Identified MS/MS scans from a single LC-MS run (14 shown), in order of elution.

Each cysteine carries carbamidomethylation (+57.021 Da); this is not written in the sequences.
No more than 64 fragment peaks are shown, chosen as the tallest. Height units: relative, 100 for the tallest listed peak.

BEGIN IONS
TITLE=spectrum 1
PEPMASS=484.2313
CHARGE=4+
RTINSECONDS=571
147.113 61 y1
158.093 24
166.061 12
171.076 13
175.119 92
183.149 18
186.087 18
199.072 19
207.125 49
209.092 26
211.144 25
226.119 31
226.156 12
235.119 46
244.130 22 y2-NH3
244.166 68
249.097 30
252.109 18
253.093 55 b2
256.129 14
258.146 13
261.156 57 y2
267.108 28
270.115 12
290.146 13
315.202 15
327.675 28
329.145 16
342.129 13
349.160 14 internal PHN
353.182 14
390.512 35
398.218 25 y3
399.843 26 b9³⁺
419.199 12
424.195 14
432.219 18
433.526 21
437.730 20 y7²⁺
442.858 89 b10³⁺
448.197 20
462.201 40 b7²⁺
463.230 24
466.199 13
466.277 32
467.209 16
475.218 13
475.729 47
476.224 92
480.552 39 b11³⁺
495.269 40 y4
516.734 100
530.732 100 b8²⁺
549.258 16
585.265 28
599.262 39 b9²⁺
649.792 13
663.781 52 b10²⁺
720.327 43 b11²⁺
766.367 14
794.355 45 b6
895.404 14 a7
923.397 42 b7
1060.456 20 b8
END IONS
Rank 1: HDQQREEHHELPHNK, 99%

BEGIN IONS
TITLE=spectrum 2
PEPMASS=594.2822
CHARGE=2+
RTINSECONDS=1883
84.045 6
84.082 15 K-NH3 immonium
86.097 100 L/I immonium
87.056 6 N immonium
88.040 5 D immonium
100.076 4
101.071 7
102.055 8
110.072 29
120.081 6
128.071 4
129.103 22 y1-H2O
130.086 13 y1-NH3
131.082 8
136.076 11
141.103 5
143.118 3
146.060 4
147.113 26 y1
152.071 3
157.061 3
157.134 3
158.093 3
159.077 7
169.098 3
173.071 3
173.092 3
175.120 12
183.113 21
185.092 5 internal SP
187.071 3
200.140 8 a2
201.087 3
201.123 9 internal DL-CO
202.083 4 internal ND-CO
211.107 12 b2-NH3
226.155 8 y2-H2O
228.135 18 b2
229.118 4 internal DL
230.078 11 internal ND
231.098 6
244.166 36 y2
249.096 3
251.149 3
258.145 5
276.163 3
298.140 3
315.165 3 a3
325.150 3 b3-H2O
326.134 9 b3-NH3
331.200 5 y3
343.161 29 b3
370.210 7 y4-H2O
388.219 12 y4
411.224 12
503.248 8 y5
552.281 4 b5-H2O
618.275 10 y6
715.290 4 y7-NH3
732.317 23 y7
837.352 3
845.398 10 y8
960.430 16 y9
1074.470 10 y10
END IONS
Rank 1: LNDLNDDGSPK, 99%

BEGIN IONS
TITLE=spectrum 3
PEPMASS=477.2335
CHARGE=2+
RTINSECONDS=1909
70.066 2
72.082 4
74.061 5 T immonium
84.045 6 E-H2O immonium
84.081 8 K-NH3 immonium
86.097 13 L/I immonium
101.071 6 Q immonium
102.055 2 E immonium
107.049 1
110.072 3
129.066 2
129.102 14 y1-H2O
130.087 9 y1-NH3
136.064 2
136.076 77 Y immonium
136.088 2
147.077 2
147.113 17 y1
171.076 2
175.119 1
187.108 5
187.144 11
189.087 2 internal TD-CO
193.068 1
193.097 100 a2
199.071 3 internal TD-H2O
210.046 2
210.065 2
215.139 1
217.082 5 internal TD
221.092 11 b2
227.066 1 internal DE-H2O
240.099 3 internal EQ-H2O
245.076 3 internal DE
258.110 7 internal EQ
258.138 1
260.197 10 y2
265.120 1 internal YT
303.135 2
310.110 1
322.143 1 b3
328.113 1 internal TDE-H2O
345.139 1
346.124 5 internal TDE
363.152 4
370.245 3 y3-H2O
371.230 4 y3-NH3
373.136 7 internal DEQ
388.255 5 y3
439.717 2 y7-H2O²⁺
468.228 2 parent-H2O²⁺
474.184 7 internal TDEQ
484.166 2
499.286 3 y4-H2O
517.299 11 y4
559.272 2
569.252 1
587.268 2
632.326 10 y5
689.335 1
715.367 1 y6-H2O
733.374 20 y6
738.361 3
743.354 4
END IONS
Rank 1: GYTDEQLK, 99%

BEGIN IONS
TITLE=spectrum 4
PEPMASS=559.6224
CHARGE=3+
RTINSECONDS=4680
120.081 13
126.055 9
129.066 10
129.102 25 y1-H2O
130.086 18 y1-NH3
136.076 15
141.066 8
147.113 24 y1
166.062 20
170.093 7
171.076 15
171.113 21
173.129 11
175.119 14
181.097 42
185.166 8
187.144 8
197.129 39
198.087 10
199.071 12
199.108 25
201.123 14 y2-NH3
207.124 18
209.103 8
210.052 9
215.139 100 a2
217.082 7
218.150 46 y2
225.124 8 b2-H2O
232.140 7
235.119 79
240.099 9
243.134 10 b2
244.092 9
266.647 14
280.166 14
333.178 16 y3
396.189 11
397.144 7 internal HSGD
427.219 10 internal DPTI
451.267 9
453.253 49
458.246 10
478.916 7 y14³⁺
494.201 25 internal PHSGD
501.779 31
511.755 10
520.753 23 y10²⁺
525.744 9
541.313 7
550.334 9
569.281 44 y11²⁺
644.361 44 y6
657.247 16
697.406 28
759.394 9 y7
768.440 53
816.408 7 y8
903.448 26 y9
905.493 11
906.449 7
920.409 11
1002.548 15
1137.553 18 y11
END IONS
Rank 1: ELPTVPHSGDPTIDAK, 99%
Likely interfering peptide: QSSEQDPHAFVYIR/3 at m/z 559.61, with 175.119 y1, 451.267 y3, 550.334 y4, 697.406 y5, 768.440 y6, 1002.548 y8

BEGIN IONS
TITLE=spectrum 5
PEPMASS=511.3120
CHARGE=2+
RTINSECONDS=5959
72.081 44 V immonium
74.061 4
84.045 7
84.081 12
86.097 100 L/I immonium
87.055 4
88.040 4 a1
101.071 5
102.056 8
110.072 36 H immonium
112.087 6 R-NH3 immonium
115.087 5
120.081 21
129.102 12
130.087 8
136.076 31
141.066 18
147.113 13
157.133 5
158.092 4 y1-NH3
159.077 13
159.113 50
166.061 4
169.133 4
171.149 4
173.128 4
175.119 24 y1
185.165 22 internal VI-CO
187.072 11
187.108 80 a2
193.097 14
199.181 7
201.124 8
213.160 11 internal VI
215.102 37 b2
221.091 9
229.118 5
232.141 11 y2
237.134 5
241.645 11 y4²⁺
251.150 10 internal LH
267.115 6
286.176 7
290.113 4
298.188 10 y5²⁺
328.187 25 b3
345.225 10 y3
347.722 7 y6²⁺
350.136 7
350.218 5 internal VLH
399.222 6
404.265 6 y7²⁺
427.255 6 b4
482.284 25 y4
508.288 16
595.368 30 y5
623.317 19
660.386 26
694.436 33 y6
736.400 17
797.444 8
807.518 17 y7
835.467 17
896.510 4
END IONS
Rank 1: DVIVLHLGR, 99%
Likely interfering peptide: SVVLDLYGR/2 at m/z 511.29, with 286.176 b3, 508.288 y4, 623.317 y5, 736.400 y6, 835.467 y7

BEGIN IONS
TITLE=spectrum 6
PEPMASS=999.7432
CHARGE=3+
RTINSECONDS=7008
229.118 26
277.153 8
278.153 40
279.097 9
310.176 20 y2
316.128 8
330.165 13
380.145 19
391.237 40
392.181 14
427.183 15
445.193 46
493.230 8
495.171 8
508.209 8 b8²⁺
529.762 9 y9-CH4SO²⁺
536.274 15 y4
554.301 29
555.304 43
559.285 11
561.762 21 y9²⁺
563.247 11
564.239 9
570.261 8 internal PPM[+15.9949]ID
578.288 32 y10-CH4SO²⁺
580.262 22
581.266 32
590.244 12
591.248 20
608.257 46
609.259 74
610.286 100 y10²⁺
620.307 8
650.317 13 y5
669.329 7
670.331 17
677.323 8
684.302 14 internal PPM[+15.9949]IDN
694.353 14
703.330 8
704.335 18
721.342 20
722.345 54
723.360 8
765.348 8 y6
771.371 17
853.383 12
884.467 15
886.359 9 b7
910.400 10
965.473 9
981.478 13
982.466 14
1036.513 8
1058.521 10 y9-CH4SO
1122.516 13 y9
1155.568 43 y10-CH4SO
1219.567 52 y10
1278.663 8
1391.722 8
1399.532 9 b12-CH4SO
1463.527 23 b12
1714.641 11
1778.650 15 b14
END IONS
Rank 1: KPEDWDDEM[+15.9949]DGEWEPPM[+15.9949]IDNPEYK, 90%

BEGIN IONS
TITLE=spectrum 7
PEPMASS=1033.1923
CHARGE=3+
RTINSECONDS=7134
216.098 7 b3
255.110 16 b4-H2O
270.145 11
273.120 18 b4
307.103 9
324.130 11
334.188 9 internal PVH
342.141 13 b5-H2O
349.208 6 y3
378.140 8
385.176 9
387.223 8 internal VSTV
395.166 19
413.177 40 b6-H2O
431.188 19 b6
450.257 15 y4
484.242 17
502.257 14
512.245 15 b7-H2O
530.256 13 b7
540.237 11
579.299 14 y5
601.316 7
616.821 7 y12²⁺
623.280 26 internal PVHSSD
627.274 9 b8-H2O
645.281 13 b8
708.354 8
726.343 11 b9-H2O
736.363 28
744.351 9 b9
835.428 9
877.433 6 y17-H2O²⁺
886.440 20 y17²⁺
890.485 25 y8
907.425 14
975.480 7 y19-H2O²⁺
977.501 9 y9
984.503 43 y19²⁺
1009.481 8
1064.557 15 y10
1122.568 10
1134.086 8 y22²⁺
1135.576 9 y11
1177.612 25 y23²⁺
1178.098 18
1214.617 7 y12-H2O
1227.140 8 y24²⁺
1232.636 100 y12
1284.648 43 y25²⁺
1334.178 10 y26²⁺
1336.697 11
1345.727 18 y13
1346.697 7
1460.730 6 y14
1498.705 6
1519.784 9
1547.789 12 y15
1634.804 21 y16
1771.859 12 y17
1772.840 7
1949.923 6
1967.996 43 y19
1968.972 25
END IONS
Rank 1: SAGGSAVDVSTVVPVHSSDIPASSPTIETTTK, 99%

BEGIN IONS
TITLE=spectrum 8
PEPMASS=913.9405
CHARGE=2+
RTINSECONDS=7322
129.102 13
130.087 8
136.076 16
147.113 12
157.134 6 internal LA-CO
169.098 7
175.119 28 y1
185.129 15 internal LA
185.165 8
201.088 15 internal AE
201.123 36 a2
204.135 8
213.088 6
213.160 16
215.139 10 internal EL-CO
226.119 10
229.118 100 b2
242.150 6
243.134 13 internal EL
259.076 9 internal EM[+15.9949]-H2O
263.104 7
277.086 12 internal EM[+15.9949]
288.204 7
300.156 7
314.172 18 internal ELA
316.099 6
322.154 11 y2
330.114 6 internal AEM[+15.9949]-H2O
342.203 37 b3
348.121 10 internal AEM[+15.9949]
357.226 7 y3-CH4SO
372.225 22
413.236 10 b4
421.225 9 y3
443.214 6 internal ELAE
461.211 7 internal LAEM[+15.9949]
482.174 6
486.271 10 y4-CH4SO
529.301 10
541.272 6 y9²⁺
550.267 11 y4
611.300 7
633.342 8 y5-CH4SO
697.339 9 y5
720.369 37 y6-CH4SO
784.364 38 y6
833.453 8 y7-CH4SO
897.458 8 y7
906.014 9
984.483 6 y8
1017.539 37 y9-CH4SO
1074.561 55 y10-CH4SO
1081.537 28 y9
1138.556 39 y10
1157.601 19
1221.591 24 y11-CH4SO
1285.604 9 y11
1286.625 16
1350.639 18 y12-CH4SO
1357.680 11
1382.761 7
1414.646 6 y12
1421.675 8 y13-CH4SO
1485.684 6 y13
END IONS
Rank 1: VELAEM[+15.9949]GPSISFEVM[+15.9949]R, 99%

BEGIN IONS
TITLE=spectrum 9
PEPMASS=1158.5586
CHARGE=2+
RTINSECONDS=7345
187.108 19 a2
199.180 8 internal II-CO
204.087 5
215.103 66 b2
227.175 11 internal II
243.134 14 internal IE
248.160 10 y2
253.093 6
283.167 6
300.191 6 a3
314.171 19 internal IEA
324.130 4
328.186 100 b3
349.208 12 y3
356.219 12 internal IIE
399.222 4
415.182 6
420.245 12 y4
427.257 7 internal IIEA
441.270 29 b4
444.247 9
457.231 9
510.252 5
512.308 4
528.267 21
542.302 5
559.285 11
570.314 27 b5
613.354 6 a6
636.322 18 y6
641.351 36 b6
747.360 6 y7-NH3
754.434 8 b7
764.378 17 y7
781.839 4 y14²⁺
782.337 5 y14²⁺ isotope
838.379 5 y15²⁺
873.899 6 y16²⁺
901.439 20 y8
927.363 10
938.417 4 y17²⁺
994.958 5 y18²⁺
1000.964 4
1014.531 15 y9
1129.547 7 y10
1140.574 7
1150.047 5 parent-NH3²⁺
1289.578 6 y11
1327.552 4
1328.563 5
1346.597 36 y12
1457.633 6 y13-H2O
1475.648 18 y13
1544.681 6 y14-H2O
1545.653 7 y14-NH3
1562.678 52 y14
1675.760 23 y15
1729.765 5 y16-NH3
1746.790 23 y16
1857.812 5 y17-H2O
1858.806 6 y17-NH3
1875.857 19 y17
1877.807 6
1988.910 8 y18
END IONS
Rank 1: DVIIEALSEGCDLHQSEATTK, 99%

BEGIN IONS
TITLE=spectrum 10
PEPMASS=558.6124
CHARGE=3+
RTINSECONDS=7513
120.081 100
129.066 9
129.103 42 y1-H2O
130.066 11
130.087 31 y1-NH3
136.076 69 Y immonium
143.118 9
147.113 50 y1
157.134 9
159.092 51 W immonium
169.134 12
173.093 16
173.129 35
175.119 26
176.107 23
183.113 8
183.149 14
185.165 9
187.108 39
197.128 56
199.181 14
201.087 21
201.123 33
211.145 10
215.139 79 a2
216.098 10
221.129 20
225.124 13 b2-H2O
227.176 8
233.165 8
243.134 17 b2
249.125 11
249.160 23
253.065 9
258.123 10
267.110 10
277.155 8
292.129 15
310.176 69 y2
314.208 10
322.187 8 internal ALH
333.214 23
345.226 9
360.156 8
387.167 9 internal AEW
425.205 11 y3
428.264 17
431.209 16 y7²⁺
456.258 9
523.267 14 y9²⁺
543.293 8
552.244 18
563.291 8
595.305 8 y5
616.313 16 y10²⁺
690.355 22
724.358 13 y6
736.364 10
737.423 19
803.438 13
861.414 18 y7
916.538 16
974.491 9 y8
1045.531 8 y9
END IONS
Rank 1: ELAEWALHEAVDYK, 99%

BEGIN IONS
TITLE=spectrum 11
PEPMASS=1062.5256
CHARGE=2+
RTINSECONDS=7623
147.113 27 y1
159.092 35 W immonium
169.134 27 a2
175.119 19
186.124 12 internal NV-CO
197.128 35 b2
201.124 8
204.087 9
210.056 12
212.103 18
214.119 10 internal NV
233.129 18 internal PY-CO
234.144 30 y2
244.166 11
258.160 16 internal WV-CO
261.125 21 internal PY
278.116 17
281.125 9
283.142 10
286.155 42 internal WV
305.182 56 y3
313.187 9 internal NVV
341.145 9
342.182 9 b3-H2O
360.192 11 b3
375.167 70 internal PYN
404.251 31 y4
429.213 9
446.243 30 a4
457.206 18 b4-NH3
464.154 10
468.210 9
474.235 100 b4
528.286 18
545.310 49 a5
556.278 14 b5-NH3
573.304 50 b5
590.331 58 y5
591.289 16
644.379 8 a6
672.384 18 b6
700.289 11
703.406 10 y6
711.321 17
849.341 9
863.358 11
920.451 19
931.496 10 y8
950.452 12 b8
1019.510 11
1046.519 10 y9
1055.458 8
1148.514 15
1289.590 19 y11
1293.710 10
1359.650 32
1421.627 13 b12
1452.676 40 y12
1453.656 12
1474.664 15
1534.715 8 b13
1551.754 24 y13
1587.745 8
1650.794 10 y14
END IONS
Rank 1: VPYNVVYDQDNNIWVASK, 99%

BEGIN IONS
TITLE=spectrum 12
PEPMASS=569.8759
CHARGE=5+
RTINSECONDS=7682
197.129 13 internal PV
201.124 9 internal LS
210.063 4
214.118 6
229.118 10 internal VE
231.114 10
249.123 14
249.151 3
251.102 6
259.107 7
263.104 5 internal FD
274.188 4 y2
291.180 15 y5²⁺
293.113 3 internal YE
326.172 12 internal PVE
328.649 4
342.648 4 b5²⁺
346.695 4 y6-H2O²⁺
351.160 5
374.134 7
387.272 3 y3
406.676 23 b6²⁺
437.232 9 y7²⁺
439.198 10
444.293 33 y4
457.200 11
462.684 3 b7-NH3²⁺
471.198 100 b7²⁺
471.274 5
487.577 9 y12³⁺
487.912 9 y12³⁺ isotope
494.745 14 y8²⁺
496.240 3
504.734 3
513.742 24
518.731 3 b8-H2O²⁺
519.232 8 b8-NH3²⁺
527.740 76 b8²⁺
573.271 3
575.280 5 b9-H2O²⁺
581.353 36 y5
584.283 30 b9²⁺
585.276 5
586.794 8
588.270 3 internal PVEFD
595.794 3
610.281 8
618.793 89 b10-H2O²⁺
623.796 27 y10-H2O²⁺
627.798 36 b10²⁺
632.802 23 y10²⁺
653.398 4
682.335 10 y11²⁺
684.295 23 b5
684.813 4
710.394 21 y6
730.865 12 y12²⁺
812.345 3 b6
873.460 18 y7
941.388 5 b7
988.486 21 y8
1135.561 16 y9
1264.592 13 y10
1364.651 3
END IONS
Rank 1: M[+15.9949]NREHQELLSMPVEFDYEHGLVR, 99%

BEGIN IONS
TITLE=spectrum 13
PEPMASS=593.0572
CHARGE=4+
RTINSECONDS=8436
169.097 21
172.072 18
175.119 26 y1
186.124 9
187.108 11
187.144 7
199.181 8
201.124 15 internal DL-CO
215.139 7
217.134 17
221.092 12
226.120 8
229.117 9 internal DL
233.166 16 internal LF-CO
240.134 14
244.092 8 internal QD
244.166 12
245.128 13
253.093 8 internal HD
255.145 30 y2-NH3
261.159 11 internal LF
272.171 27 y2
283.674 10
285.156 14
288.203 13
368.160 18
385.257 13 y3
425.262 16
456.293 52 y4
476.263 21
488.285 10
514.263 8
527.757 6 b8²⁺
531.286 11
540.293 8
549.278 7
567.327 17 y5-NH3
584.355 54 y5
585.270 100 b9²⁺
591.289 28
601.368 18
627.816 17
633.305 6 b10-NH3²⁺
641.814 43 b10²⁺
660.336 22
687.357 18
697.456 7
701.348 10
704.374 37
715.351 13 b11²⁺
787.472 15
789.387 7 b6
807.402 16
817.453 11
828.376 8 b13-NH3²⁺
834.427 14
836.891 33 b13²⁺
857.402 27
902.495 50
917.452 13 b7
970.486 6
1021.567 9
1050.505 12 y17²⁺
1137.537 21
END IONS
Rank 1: RLFQDEQHDLFQDLQALPR, 99%

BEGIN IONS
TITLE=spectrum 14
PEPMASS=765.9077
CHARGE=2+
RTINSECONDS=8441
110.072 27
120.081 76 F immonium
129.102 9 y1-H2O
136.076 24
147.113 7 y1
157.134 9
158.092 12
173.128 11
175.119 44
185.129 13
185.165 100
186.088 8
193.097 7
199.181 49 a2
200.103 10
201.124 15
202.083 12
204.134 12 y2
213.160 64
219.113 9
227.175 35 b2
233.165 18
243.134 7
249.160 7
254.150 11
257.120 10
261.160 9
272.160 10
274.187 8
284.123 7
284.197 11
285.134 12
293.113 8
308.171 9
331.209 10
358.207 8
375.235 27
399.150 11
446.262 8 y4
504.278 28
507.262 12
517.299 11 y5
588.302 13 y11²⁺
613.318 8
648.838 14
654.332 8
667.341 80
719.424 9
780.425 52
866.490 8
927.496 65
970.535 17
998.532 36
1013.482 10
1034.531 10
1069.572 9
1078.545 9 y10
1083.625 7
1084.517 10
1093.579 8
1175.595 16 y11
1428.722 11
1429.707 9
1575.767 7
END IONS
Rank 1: ILEPGEDFLALEGK, 99%
Likely interfering peptide: VLAQGIHFSASNAAFLYETVR/3 at m/z 765.40, with 175.119 y1, 213.160 b2, 274.187 y2, 284.197 b3, 375.235 y3, 504.278 y4, 667.341 y5, 719.424 b7, 780.425 y6, 866.490 b8, 927.496 y7, 998.532 y8, 1069.572 y9, 1428.722 y13

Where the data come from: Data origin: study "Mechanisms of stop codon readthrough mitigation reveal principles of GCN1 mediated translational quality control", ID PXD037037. Species in the dataset: Caenorhabditis elegans and Homo sapiens. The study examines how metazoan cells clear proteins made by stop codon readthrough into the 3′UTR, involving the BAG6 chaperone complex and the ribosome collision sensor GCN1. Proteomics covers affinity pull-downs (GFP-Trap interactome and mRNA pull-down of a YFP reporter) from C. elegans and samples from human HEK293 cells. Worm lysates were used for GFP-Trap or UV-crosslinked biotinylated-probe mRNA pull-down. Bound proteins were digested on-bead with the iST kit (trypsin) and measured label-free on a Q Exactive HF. Digestion enzyme: trypsin. Instrument = Q Exactive HF; fragmentation = HCD.